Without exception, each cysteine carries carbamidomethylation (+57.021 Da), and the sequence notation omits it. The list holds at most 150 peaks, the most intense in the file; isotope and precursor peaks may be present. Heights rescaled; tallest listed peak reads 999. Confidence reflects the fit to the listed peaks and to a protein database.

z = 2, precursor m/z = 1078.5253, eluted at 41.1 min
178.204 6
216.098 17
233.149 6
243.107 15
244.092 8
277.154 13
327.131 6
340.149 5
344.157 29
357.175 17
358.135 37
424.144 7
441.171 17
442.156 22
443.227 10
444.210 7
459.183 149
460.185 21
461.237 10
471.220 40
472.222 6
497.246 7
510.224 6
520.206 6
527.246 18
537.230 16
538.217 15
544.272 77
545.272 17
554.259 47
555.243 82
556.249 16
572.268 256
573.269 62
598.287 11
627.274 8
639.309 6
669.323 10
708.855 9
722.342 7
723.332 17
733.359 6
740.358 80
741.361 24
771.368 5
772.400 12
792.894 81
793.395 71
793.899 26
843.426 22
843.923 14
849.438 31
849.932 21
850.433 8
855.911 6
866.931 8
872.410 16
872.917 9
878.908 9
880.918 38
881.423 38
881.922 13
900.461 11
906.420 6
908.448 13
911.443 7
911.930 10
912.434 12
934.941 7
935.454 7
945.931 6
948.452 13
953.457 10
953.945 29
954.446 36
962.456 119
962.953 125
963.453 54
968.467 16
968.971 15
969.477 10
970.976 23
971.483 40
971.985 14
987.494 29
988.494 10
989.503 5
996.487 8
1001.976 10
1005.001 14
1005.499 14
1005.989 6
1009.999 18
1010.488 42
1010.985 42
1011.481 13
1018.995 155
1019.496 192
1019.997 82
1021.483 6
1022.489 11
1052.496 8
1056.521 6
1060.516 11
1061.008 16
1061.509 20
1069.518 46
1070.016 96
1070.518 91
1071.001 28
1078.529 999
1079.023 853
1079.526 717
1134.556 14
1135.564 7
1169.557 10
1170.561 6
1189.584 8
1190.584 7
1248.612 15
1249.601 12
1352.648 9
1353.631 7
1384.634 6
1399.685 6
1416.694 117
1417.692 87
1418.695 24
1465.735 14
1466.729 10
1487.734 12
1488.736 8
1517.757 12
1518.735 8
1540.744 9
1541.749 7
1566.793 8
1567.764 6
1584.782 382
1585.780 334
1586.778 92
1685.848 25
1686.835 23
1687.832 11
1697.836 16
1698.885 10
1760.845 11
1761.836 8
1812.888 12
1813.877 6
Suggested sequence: TNQDIPAPANFSQRGYYLT
Est. probability: 99%
Next best: none
PTMs: none
Formula: C96H142N26O31
Precursor mass error: +1.2 ppm
Order not shown by the fragments: T1-N2, P8-A9, G15-Y16
Identified fragments:
  1078.529 precursor^2
  1079.023 precursor^2 M+1
  1079.526 precursor^2 M+2
  1584.782 y14
  1585.780 y14 M+1
  572.268 b5
  1019.496 b18^2 M+1
  1018.995 b18^2
  459.183 b4
  962.953 b17^2 M+1
  962.456 b17^2
  1416.694 y12
  1070.016 precursor-17^2
  1586.778 y14 M+2
  1070.518 precursor-17^2 M+1
  1417.692 y12 M+1
  555.243 b5-17
  1019.997 b18^2 M+2
  792.894 y14^2
  740.358 b7
  544.272 a5
  793.395 y14^2 M+1
  573.269 b5 M+1
  963.453 b17^2 M+2
  554.259 b5-18
  1069.518 precursor-18^2
  1010.488 b18-17^2
  1010.985 b18-17^2 M+1
  471.220 internal-NQDI
  971.483 y17^2 M+1
  880.918 b16^2
  881.423 b16^2 M+1
  358.135 internal-NQD
  954.446 b17-17^2 M+1
  849.438 y15^2
  987.494 y8
  953.945 b17-17^2
  344.157 b3
  793.899 y14^2 M+2
  741.361 b7 M+1
  1418.695 y12 M+2
  970.976 y17^2
  442.156 b4-17
  460.185 b4 M+1
  849.932 y15^2 M+1
  1009.999 b18-18^2
  357.175 internal-QDI
  441.171 b4-18
  216.098 b2
  723.332 b7-17
  545.272 a5 M+1
  872.410 b16-17^2
  556.249 b5-17 M+1
  243.107 internal-NQ
  1248.612 y10
  971.985 y17^2 M+2
  1134.556 y9
  277.154 internal-YL
  1011.481 b18-17^2 M+2
  881.922 b16^2 M+2
  908.448 b9
  772.400 y6
  1487.734 y13
  1812.888 y16
  1760.845 b16
  1022.489 b10
  900.461 y7
  598.287 y5-18
  1169.557 b11
  669.323 b6
  953.457 b17-18^2
  988.494 y8 M+1
  1540.744 b14
  708.855 y12^2
  872.917 b16-17^2 M+1
  1488.736 y13 M+1
  244.092 internal-QD
  1761.836 b16 M+1
  850.433 y15^2 M+2
  722.342 b7-18
  1135.564 y9 M+1
  1541.749 b14 M+1
  233.149 y2
  1813.877 y16 M+1
  472.222 internal-NQDI M+1
  1170.561 b11 M+1
  1567.764 y14-17
  1384.634 b13
  327.131 b3-17
  989.503 y8 M+2

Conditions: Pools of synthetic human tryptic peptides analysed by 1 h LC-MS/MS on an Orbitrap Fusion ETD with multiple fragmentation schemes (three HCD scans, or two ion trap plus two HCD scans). Recorded for this sample: run type: standard. The spectra were recorded with HCD fragmentation. Material: synthetic peptides.